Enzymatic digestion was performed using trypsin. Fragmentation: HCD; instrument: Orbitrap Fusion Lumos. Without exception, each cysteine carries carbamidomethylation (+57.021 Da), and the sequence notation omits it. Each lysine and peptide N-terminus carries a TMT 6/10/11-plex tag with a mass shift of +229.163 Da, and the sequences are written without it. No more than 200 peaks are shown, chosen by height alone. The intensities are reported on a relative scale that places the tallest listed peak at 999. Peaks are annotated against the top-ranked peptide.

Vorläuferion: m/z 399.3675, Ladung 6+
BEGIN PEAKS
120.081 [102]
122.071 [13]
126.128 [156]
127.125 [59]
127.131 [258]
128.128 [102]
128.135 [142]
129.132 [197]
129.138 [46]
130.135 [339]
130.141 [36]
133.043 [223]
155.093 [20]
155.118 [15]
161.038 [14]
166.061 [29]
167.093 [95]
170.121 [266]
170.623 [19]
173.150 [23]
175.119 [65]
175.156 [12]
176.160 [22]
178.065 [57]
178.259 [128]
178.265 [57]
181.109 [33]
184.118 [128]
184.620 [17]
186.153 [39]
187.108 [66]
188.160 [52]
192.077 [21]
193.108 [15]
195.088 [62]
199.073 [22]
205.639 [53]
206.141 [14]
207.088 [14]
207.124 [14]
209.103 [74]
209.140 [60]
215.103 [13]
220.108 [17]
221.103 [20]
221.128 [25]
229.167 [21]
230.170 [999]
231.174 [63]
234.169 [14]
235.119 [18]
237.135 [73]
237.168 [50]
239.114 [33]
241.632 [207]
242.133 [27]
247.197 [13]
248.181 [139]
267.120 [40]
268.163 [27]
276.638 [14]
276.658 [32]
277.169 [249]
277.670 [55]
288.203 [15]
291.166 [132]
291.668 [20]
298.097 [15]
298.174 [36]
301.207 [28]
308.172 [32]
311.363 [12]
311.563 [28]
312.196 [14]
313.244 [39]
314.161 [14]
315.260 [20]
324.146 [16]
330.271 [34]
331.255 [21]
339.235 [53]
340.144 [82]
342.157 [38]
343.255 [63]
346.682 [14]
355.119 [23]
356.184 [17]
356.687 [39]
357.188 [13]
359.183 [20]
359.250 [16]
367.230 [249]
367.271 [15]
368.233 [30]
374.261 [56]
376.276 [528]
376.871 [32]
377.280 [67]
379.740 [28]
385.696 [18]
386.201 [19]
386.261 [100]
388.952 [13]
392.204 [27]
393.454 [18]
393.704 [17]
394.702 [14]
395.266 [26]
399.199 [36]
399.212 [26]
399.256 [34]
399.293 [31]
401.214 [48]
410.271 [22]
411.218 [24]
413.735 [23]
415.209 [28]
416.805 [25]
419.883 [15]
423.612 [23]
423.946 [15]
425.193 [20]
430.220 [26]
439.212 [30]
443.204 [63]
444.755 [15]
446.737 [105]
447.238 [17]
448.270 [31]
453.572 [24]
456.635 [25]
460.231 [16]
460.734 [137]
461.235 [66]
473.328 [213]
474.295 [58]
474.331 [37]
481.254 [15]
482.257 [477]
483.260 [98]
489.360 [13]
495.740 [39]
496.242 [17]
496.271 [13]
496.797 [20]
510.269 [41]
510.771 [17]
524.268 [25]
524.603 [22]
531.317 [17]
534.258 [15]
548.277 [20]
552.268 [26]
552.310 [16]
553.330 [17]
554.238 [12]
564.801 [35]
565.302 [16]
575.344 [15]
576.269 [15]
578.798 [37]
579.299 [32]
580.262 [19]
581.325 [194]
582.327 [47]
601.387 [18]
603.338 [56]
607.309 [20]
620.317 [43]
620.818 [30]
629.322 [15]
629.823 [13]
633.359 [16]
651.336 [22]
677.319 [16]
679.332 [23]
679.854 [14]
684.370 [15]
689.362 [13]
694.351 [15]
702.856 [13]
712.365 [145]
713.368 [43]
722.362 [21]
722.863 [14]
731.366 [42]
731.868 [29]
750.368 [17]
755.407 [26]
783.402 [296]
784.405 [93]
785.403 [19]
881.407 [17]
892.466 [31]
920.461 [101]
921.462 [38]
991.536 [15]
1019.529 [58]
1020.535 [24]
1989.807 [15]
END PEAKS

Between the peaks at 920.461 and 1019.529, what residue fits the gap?
The separation is 99.068, consistent with valine (V) at residue mass 99.068.

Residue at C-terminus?
K, lysine.

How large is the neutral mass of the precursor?
2390.161 Da, found by subtracting 1.00728 from the m/z and multiplying the difference by 6.

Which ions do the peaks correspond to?
y1 at 376.276, y2 at 473.328, y2 2+ at 237.168, y3 at 633.359, b1 at 367.230, b1 2+ at 184.118, b2 at 482.257, b2 2+ at 241.632, b3 at 581.325, b3 2+ at 291.166, b4 at 712.365, b4 2+ at 356.687, b5 at 783.402, b5 2+ at 392.204, b6 at 920.461, b6 2+ at 460.734, b7 at 1019.529, b7 2+ at 510.269, b8 2+ at 578.798, b8 3+ at 386.201, b9 2+ at 629.322, b9 3+ at 419.883, b10 2+ at 702.856, b11 2+ at 731.366, y1-NH3 at 359.250, b4-H2O at 694.351, b9-H2O 2+ at 620.317, b11-H2O 2+ at 722.362, a1 at 339.235, a3 at 553.330, a4 at 684.370, a5 at 755.407, a6 at 892.466, a7 at 991.536, int GH-CO at 167.093, int AH-CO at 181.109, int DV-CO at 187.108, int GH at 195.088, int AH at 209.103, int HV-CO at 209.140, int DV at 215.103, int HT-H2O at 221.103, int HV at 237.135, int HT at 239.114, int HC at 298.097, int AHV at 308.172, int MAH at 340.144, int FGH at 342.157, int GHC at 355.119, int VMAH at 439.212, int HTFG at 443.204, immonium F at 120.081, immonium C(cam) at 133.043, intact tag at 230.170, reporter ion at 126.128, reporter ion at 127.125, reporter ion at 127.131, reporter ion at 128.128, reporter ion at 128.135, reporter ion at 129.132, reporter ion at 129.138, reporter ion at 130.135, reporter ion at 130.141, b1 2+ isotope at 184.620, intact tag isotope at 231.174, b2 2+ isotope at 242.133, b3 2+ isotope at 291.668, b4 2+ isotope at 357.188, b1 isotope at 368.233, y1 isotope at 377.280, b6 2+ isotope at 461.235, y2 isotope at 474.331, b2 isotope at 483.260, b7 2+ isotope at 510.771, b8 2+ isotope at 579.299, b3 isotope at 582.327, b9-H2O 2+ isotope at 620.818, b9 2+ isotope at 629.823, b4 isotope at 713.368, b11-H2O 2+ isotope at 722.863, b11 2+ isotope at 731.868, b5 isotope at 784.405, b5 2nd isotope at 785.403, b6 isotope at 921.462, b7 isotope at 1020.535

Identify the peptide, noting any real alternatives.
HDVMAHVHTFGHCCPK 99%

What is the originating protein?
Adenylosuccinate lyase (ADSL, D0UZH8), residues 86 to 101; it is shared, with other genes numbering 4.

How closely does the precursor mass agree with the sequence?
Calc. m/z 399.3673, error +0.5 ppm.